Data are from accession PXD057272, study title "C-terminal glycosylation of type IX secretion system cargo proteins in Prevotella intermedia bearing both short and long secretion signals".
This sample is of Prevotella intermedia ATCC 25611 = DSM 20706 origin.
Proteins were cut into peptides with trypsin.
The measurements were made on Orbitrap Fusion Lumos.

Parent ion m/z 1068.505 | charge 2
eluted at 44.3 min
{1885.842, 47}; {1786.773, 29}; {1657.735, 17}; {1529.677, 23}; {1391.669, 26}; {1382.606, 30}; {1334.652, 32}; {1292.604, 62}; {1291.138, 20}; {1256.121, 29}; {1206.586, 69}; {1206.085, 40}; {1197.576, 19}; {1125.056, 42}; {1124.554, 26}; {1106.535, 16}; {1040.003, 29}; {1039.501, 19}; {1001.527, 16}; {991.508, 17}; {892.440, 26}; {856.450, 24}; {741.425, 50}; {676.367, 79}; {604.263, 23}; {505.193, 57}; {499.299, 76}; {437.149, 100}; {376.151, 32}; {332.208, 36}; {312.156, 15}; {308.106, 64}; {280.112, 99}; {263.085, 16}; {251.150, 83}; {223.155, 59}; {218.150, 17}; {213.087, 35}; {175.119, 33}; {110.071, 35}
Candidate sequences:
* HLVEQFTAVTCTWCPTGSR	very likely, 90%
Modifications: none; Calculated mass: 2134.9928 Da; Explained intensity: 25%; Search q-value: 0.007; Stretches of unproven order: H1-L2, T7-S18
Fragment annotation: y1 +R at 175.119, y13 at 1382.606, y14 +F at 1529.677, y15 +Q at 1657.735, y16 +E at 1786.773, y17 +V at 1885.842, b2 +HL at 251.150, b3-H2O at 332.208, a2 at 223.155, H immonium at 110.071